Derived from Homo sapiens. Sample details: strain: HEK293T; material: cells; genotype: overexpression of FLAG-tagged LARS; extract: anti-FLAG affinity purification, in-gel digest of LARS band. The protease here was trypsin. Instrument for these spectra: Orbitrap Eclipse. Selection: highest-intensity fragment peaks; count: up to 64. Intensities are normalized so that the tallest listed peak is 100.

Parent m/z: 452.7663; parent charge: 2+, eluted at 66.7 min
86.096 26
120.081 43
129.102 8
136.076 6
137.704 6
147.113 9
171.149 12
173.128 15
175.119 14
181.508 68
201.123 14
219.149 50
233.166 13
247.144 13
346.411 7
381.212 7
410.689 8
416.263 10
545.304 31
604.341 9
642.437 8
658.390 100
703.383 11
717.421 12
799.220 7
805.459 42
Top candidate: FVEILQR (0.50)
Precursor neutral mass: 903.518 Da
Peak assignments:
- 86.096: imm. L/I
- 120.081: imm. F
- 175.119: y1
- 219.149: a2
- 247.144: b2
- 416.263: y3
- 658.390: y5